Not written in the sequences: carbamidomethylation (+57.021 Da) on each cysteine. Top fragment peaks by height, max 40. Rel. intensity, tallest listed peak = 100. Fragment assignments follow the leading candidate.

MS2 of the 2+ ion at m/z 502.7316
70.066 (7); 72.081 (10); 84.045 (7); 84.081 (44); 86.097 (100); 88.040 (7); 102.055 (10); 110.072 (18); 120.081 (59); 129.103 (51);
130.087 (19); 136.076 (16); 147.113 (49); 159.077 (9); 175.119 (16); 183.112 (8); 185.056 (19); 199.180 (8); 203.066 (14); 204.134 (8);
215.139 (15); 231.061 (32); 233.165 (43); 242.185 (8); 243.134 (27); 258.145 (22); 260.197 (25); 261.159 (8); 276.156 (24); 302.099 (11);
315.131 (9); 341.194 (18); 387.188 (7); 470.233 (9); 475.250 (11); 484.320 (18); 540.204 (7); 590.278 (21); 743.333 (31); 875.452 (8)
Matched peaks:
147.113 y_1 +K
276.156 y_2 +E
475.250 y_4 +AQ
590.278 y_5 +D
231.061 b_2 +DD
302.099 b_3 +A
129.103 y_1-H2O
130.087 y_1-NH3
258.145 y_2-H2O
387.188 y_3-NH3
88.040 a_1
203.066 a_2
315.131 int. DAQ
84.045 immonium E-H2O
84.081 immonium K-NH3
86.097 immonium L/I
102.055 immonium E
Peptide call: DDALDAQEK - 99%
Theoretical neutral mass: 1003.4458 Da
Error: +2.8 ppm
Backbone bonds with an ion: 6 of 8
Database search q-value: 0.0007
From protein: Non-muscle myosin heavy chain II (nmy-2, Q22869)
Organism: Caenorhabditis elegans
Observed mass: 1003.449 Da
Order not fixed by the main ion series: A6-Q7

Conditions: The study covers Caenorhabditis elegans and Homo sapiens. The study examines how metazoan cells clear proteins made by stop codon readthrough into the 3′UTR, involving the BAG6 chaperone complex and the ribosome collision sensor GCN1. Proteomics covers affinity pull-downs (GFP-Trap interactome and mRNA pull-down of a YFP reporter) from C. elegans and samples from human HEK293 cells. Proteins were subjected to digestion with trypsin. Fragment spectra were generated by HCD and measured on Q Exactive HF.